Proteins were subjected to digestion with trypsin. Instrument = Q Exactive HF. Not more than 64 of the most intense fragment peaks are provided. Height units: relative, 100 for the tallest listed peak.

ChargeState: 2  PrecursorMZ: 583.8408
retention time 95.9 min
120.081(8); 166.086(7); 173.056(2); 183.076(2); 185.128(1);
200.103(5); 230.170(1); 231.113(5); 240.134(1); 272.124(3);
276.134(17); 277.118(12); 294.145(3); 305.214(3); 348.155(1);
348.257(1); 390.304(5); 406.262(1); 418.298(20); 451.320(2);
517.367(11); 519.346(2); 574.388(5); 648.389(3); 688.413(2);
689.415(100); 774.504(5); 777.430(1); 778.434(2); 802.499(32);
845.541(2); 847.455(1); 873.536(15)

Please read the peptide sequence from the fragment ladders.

The neutral mass calculated from the precursor m/z 583.8408 and charge 2+ is 1165.667 Da.

The b series is read from the N-terminus and starts from a proton (1.007):
b1 418.298: +417.291 = L/I with the terminal +304.21
b2 517.367: +99.069 = V
b3 574.388: +57.021 = G
b4 689.415: +115.027 = D
b5 802.499: +113.084 = L/I
b6 873.536: +71.037 = A
Last b ion to whole peptide (MH+, less water): 275.13 = possibly F + Q

Result: (+304.21)-LVGDLA[275.13], incomplete where a mass is shown. L is written for L/I.

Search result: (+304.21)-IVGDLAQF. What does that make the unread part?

QF accounts for the 275.13 gap (calc. 275.127).
Total: 1165.667 Da calculated, 1165.667 Da from the precursor.

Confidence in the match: 99%
Peak annotations:
120.081,imm(F)
166.086,y1
173.056,internal-GD
185.128,internal-LA
200.103,internal-AQ
272.124,internal-VGD
276.134,y2-H2O
277.118,y2-NH3
294.145,y2
305.214,intact tag
348.155,y3-NH3
390.304,a1
418.298,b1
517.367,b2
574.388,b3
689.415,b4
774.504,a5
802.499,b5
845.541,a6
873.536,b6